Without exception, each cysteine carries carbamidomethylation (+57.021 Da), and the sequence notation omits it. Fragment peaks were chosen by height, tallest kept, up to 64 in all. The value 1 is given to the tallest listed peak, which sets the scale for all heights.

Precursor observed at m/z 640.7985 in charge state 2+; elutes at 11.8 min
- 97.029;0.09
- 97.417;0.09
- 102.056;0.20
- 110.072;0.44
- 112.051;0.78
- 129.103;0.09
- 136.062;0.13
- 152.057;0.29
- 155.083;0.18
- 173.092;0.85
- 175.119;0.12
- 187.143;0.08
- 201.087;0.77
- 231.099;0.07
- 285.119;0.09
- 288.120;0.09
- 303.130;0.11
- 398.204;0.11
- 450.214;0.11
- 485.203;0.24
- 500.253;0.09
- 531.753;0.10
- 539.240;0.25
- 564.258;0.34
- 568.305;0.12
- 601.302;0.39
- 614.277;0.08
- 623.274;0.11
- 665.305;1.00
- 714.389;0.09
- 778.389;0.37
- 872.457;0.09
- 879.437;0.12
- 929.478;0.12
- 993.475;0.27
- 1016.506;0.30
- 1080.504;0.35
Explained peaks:
| m/z | ion |
|---|---|
| 665.305 | y5 |
| 173.092 | a2 |
| 201.087 | b2 |
| 601.302 | y5-CH4SO |
| 778.389 | y6 |
| 1080.504 | y10 |
| 564.258 | y4 |
| 1016.506 | y10-CH4SO |
| 993.475 | y9 |
| 485.203 | b6-H2O |
| 102.056 | E immonium |
| 175.119 | y1 |
| 929.478 | y9-CH4SO |
| 879.437 | y7 |
| 450.214 | y3 |
| 303.130 | internal SGGT |
| 531.753 | y10-H2O++ |
| 872.457 | y8-CH4SO |
| 500.253 | y4-CH4SO |
| 288.120 | b3 |
| 714.389 | y6-CH4SO |
Candidates, best first:
1) AESGGTITNQM[Oxidation]R (confidence 0.99)
Molecular formula: C49H85N17O21S
Monoisotopic mass: 1279.5827 Da
Matched intensity: 67%
Bonds covered: 8 of 11
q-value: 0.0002
Protein match: Valine--tRNA ligase (valS, Q7MZ25)
Position in protein: 133-144
Species: Photorhabdus laumondii
Observed mass: 1279.582 Da
Order taken from the database: A1-E2, Q10-M11

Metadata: The material is from Photorhabdus laumondii. Enzyme used for proteolysis: trypsin. MS used: Q Exactive.